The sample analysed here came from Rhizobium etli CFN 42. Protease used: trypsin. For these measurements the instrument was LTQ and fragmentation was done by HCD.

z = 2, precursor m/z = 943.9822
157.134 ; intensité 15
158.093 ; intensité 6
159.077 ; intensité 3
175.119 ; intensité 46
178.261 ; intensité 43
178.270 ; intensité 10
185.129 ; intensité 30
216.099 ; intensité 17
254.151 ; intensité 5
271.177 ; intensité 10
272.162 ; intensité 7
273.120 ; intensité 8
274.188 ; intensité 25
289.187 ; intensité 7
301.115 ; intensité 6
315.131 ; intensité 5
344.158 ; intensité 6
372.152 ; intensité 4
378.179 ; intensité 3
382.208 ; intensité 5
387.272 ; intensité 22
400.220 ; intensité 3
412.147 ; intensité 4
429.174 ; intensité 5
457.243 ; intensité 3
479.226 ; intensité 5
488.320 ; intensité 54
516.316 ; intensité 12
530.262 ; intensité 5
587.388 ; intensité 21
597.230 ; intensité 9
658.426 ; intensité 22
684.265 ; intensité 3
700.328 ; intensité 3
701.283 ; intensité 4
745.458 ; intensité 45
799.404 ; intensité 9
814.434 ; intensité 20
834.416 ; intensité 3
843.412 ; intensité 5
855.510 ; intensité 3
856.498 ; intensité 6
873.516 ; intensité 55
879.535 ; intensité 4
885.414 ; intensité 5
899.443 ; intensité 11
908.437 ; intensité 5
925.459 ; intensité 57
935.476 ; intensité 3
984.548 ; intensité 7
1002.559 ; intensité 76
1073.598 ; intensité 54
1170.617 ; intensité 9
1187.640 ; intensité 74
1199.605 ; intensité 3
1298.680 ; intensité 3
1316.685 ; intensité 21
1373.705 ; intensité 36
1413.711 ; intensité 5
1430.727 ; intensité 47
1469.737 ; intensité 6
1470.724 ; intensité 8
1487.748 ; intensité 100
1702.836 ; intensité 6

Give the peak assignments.
1487.75 (y15), 1002.56 (y9), 1187.64 (y11), 873.52 (y8), 1073.60 (y10), 488.32 (y4), 1430.73 (y14), 175.12 (y1), 745.46 (y7), 1373.71 (y13), 185.13 (b2), 274.19 (y2), 387.27 (y3), 658.43 (y6), 587.39 (y5), 1316.69 (y12), 216.10 (SQ internal), 157.13 (a2), 1170.62 (y11-NH3), 799.40 (y16-H2O++), 1470.72 (y15-NH3), 273.12 (SQG internal), 272.16 (b3), 984.55 (y9-H2O), 1702.84 (y17), 1469.74 (y15-H2O), 301.12 (GEN internal), 856.50 (y8-NH3), 344.16 (ASQG internal), 158.09 (y1-NH3), 254.15 (b3-H2O), 885.41 (b10), 382.21 (b4-H2O), 315.13 (ENA internal), 1413.71 (y14-NH3), 843.41 (y17-NH3++), 372.15 (GENA internal), 400.22 (b4), 457.24 (b5), 935.48 (parent-NH3++), 1298.68 (y12-H2O), 855.51 (y8-H2O), 700.33 (b8), 159.08 (AS internal)

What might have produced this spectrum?
IASQGGGENAEQSAVTLVR
Reliability: 99%

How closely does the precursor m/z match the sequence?
Computed m/z 943.9820, giving +0.3 ppm error.

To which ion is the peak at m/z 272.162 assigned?
mz=272.162; ion=b3; description=the first 3 residues (IAS), charge 1+

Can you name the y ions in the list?
y1, y2, y3, y4, y5, y6, y7, y8, y9, y10, y11, y12, y13, y14, y15 and y17.